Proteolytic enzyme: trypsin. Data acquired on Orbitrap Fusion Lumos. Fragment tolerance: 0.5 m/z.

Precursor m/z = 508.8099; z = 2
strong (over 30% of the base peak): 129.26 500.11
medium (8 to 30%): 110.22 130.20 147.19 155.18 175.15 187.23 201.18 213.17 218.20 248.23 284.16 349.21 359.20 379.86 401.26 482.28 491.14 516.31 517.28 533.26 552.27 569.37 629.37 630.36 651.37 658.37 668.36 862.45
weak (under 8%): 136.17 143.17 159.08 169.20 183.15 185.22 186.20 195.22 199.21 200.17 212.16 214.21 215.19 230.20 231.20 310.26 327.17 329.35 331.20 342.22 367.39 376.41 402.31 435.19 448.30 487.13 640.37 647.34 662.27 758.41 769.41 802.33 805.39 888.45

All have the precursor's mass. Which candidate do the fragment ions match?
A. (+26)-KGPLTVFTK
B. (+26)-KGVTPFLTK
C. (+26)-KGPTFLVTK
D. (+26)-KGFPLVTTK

(+26)-KGFPLVTTK, option D. b and y ions matched: 7 for A, 7 for B, 8 for C and 14 for D.

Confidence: very likely
Ions assigned:
- prec-H2O^2, 500.11
- y1-H2O, 129.26
- y1, 147.19
- y2, 248.23
- y3, 349.21
- b1, 155.18
- y6, 658.37
- b5-NH3, 552.27
- b5, 569.37
- b6, 668.36
- y8, 862.45
- b3, 359.20
- b6-NH3, 651.37
- b3-NH3, 342.22
- y4, 448.30
- y2-H2O, 230.20
- b2-NH3, 195.22
- b7, 769.41
- y7, 805.39
- b2, 212.16